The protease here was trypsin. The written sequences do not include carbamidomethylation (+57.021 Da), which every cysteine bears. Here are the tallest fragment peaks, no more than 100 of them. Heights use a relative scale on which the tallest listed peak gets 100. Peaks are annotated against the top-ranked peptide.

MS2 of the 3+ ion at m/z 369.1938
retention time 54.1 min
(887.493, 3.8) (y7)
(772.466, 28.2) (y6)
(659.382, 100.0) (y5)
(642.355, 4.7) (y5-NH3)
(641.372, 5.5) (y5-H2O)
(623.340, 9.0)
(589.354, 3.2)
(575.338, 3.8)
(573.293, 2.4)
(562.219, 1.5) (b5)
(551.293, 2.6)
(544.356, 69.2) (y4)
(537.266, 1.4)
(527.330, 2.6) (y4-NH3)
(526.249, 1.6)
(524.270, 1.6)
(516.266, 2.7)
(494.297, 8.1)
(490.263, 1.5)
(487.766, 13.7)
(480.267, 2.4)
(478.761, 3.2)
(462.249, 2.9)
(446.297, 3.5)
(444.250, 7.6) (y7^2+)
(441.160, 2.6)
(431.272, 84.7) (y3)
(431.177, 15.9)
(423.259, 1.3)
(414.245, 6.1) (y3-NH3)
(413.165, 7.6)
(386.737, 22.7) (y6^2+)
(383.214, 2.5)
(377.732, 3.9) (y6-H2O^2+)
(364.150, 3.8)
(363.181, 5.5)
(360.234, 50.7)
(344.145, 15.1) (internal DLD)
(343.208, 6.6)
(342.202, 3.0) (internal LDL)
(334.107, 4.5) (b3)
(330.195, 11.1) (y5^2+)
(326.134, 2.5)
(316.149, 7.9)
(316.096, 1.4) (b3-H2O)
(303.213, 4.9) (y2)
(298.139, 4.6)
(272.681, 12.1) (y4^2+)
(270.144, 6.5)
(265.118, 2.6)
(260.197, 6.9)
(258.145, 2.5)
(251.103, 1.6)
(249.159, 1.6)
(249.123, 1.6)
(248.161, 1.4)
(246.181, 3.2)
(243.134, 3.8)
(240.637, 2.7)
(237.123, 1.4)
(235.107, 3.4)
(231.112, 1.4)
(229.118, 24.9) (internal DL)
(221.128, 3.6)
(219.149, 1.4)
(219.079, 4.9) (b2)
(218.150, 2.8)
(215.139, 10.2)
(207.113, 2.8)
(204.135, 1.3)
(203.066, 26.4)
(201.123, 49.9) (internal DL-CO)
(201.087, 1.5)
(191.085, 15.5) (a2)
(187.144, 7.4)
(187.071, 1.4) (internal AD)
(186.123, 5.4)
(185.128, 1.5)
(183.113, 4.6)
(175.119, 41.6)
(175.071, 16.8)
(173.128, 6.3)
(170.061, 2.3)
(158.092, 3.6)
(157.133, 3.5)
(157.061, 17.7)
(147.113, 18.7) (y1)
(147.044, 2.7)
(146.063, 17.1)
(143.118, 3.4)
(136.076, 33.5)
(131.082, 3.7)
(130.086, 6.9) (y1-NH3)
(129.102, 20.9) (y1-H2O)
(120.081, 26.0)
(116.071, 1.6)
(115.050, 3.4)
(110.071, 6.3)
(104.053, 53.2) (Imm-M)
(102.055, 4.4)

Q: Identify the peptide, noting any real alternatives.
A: {"M[Oxidation]ADLDLQRK": 0.99}

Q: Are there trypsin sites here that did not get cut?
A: Total missed: 1 (after R8).

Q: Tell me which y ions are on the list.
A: y1, y2, y3, y4, y5, y6 and y7.

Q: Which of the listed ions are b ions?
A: b2, b3 and b5.

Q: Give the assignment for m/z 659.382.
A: m/z 659.382: y5, the last 5 residues (DLQRK), charge 1+.